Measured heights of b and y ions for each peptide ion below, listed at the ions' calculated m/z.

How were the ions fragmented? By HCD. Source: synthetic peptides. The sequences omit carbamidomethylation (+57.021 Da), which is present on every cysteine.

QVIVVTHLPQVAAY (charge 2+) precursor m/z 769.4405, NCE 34
182.081/93% y1
228.134/100% b2
253.118/52% y2
324.155/6% y3
341.218/44% b3
440.287/16% b4
445.777/4% b8++
494.303/11% b9++
539.355/5% b5
558.332/24% b10++
607.866/6% b11++
640.403/5% b6
648.335/30% y6
761.419/8% y7
777.462/15% b7
890.546/34% b8
898.478/4% y8
987.599/15% b9
999.526/4% y9
1115.657/14% b10
1197.663/14% y11
1214.726/5% b11
1285.763/2% b12
1310.747/10% y12
1356.800/2% b13

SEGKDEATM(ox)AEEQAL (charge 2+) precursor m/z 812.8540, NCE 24
132.102/7% y1
203.139/20% y2
217.082/10% b2
274.103/2% b3
331.198/17% y3
402.198/4% b4
460.240/10% y4
483.198/2% b9++
517.225/6% b5
518.716/5% b10++
583.237/15% b11++
589.283/5% y5
646.268/18% b6
647.759/25% b12++
660.320/10% y6
704.817/9% y13++
711.788/62% b13++
717.305/29% b7
747.307/100% b14++
807.355/8% y7
818.353/17% b8
908.403/10% y8
965.388/21% b9
979.440/4% y9
1036.425/18% b10
1108.483/1% y10
1165.468/28% b11
1223.510/1% y11
1294.510/25% b12
1351.605/1% y12
1408.626/4% y13
1422.569/10% b13
1493.606/2% b14

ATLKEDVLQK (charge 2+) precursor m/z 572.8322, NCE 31
147.113/55% y1
173.092/32% b2
275.171/30% y2
388.255/26% y3
430.248/40% y7++
486.790/57% y8++
487.324/30% y4
537.314/35% y9++
543.314/11% b5
602.351/24% y5
658.341/32% b6
731.393/100% y6
757.409/58% b7
859.488/90% y7
870.493/45% b8
972.572/45% y8
998.552/14% b9